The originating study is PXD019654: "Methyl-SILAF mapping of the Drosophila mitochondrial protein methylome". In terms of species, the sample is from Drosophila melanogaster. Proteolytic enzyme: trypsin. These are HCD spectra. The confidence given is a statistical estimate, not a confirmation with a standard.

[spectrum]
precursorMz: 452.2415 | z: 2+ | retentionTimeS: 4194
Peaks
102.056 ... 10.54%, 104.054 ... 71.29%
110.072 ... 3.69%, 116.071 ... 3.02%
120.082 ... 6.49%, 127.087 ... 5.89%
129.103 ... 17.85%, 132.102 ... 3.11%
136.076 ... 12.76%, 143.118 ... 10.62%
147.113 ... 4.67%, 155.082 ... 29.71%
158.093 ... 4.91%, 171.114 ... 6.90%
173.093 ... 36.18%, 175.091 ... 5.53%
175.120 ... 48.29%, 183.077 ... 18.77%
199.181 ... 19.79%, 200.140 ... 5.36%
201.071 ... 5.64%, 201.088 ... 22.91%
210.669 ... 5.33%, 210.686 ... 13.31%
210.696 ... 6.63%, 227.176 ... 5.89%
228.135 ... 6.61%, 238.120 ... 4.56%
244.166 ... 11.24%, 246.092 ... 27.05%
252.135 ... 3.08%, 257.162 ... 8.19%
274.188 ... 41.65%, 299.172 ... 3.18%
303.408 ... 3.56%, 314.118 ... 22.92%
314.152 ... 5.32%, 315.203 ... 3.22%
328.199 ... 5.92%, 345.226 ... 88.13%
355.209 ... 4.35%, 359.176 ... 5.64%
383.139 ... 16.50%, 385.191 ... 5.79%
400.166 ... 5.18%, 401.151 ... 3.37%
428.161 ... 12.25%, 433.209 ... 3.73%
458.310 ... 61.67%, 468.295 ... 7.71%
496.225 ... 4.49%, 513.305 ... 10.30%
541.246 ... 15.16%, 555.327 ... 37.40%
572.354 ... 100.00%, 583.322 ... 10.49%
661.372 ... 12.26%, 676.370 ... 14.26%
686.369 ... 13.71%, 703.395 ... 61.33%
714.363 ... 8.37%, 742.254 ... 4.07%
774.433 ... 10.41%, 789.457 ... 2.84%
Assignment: EAMNLAVR
Match probability: 0.99
Molecular formula: C37H66N12O12S; Explained intensity: 72%; Cleavages seen: 7 of 7; Neutral mass: 902.468 Da; Specificity: one end was not made by the enzyme; Order taken from the database: none
Fragment matches:
| m/z | ion |
|---|---|
| 175.12 | y1 |
| 274.19 | y2 |
| 345.23 | y3 |
| 458.31 | y4 |
| 572.35 | y5 |
| 703.40 | y6 |
| 774.43 | y7 |
| 201.09 | b2 |
| 158.09 | y1-17 |
| 257.16 | y2-17 |
| 328.20 | y3-17 |
| 555.33 | y5-17 |
| 686.37 | y6-17 |
| 183.08 | b2-18 |
| 314.12 | b3-18 |
| 428.16 | b4-18 |
| 541.25 | b5-18 |
| 102.06 | a1 |
| 173.09 | a2 |
| 143.12 | int AV-28 |
| 171.11 | int AV |
| 200.14 | int NL-28 |
| 228.14 | int NL |
| 246.09 | int MN |
| 299.17 | int NLA |
| 359.18 | int MNL |
| 104.05 | Imm-M |